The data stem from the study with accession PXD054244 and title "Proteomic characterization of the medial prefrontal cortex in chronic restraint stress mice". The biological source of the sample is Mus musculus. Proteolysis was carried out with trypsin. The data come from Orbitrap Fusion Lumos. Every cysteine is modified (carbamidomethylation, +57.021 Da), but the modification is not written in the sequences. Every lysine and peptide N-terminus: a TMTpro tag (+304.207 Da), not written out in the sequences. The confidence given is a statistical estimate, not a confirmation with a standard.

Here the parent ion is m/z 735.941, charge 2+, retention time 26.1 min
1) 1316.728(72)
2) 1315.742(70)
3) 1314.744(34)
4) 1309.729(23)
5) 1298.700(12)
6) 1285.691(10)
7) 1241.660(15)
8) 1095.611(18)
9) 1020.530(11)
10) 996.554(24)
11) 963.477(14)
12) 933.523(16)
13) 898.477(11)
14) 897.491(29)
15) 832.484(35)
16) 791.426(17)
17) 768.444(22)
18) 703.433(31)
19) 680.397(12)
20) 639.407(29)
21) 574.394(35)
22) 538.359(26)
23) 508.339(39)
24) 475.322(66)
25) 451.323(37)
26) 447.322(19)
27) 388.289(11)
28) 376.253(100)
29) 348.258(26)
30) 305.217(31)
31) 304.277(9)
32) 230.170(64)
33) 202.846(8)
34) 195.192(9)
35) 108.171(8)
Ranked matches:
1. AVVEETSK	99%
Modifications: only the fixed ones; Elemental formula: C52[13C]14H113N11[15N]4O21; Calculated mass: 1469.8587 Da; Intensity explained: 55%; Backbone bonds with an ion: 7 of 7; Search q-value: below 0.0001; Protein's organism: Mus musculus; Measured neutral mass: 1469.867 Da; Order not shown by the fragments: none
Annotation: y1+ (451.32), y2+ (538.36), y3+ (639.41), y4+ (768.44), y5+ (897.49), y6+ (996.55), y7+ (1095.61), b1+ (376.25), b2+ (475.32), b3+ (574.39), b4+ (703.43), b5+ (832.48), b6+ (933.52), a1+ (348.26), a2+ (447.32), tag ion (305.22)